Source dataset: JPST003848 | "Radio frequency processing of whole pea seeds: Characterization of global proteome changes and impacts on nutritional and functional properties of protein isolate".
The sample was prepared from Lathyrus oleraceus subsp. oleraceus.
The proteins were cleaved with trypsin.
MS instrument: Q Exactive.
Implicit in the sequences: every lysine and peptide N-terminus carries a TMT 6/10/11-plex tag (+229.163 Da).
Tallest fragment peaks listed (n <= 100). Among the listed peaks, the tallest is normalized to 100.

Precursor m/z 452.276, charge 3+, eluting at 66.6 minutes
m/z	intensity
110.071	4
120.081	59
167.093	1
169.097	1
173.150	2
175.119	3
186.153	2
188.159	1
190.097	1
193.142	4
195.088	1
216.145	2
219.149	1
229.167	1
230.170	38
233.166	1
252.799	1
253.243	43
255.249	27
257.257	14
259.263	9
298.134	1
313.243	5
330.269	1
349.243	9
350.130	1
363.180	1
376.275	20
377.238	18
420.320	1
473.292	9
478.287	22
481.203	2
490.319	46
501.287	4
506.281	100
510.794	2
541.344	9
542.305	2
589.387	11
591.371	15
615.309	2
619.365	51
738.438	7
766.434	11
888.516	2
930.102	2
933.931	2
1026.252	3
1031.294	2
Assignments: {"120.081": "F immonium", "230.170": "whole tag", "349.243": "a1", "376.275": "y1", "377.238": "b1", "473.292": "y2-NH3", "478.287": "a2", "490.319": "y2", "506.281": "b2", "589.387": "y3", "591.371": "a3", "619.365": "b3", "738.438": "a4", "766.434": "b4"}
Putative peptide: FELFVNK [secure, 99%]
Modified residues: only the fixed ones
Calculated mass: 1353.8062 Da
Matched intensity: 72%
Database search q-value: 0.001
Protein: Lysine--tRNA ligase (KIW84_014071, A0A9D5GYN3)
Protein's organism: Pisum sativum
Neutral mass: 1353.806 Da